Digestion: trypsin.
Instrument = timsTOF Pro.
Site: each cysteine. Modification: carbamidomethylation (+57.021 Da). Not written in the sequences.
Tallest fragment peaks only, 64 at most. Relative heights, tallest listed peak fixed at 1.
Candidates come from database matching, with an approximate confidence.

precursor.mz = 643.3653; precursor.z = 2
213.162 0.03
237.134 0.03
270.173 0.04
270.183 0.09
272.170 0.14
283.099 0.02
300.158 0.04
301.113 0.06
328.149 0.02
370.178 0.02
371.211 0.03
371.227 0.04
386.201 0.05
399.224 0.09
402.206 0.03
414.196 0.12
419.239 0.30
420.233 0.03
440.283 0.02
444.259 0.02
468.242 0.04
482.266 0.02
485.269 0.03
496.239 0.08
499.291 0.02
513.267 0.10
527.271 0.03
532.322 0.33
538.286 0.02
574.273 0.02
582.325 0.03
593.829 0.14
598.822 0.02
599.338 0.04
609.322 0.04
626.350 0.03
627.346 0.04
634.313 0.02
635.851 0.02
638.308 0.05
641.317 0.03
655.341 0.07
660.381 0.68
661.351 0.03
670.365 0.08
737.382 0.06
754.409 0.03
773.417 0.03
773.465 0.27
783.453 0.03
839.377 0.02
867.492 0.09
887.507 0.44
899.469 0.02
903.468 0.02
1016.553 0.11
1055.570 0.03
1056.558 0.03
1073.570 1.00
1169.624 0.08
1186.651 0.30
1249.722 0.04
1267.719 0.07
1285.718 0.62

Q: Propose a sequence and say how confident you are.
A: VIGENIQLFPR - high

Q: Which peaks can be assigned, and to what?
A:
b_2: 213.162
b_3: 270.183
y_2: 272.170
internal-GEN: 301.113
a_4: 371.227
b_4: 399.224
internal-IGEN: 414.196
y_3: 419.239
y_7++: 444.259
a_5: 485.269
b_5-NH3: 496.239
b_5: 513.267
y_4: 532.322
y_10++: 593.829
b_6-NH3: 609.322
b_6: 626.350
y_5: 660.381
b_7-NH3: 737.382
b_7: 754.409
y_6: 773.465
b_8: 867.492
y_7: 887.507
y_8: 1016.553
y_9-H2O: 1055.570
y_9-NH3: 1056.558
y_9: 1073.570
y_10-NH3: 1169.624
y_10: 1186.651
precursor: 1285.718

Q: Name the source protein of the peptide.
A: Single-stranded DNA-binding protein (Amuc_1863, B2UN66), residues 100 to 110.